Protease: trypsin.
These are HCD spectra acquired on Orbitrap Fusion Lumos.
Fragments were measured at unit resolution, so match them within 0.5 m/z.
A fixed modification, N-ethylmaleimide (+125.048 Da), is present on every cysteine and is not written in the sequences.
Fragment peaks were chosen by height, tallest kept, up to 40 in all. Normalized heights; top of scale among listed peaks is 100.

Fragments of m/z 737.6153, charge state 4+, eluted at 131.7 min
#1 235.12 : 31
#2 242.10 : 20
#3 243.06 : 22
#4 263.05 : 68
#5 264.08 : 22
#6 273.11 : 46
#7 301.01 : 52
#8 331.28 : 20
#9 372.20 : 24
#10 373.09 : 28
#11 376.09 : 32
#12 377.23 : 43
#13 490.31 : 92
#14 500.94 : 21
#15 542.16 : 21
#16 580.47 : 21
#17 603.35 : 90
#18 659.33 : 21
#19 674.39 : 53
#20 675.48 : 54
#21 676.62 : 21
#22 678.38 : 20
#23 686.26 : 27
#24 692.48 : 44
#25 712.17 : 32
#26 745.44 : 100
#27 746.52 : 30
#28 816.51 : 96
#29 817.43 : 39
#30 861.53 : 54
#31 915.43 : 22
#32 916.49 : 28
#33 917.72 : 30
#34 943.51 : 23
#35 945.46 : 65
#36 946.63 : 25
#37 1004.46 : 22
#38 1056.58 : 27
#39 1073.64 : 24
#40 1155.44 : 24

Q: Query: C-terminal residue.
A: Arginine, R.

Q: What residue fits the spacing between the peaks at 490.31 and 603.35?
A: Difference 113.04, in line with leucine or isoleucine (L/I) (residue mass 113.08).

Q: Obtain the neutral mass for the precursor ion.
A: (m/z − 1.00728) × 4 = 2946.432 Da.

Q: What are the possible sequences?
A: NWADAQTQIQNIAASFDQEAAAILMAR
Estimated probability: 99%

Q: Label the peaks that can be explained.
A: 745.44 = y7 | 816.51 = y8 | 490.31 = y4 | 603.35 = y5 | 945.46 = y9 | 674.39 = y6 | 301.01 = b2 | 273.11 = a2 | 692.48 = b12++ | 377.23 = y3 | 817.43 = y8 iso1 | 712.17 = y13++ | 746.52 = y7 iso1 | 686.26 = b6 | 1056.58 = y10-NH3 | 946.63 = y9 iso1 | 372.20 = b3 | 1073.64 = y10 | 915.43 = b8

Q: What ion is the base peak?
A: The ion y7 accounts for m/z 745.44: the last 7 residues (AAILMAR), charge 1+.